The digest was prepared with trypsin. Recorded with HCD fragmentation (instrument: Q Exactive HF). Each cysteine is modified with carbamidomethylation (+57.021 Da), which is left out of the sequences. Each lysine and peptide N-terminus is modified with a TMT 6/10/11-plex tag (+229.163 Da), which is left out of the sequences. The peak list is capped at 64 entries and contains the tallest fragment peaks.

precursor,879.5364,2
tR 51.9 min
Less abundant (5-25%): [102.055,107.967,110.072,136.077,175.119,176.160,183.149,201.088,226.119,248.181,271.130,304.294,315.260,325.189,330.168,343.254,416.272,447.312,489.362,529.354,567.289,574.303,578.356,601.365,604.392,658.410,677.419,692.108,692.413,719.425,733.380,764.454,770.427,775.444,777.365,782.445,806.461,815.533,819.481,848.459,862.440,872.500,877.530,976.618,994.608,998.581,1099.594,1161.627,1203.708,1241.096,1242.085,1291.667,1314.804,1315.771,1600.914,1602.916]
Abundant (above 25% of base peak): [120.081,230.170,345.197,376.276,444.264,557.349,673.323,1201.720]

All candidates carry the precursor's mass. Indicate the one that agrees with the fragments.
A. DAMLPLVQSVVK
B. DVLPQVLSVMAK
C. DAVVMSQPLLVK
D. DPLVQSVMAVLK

Option B. Matched b and y ion counts: 2 for A, 14 for B, 2 for C and 5 for D.

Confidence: 99%
Interpreted peaks:
y1	376.276
y2	447.312
y3	578.356
y4	677.419
y5	764.454
y6	877.530
y7	976.618
y9	1201.720
y9^2	601.365
y10	1314.804
b1	345.197
b2	444.264
b3	557.349
b7	994.608
a2	416.272
a3	529.354
internal PQ	226.119
internal PQV	325.189
intact tag	230.170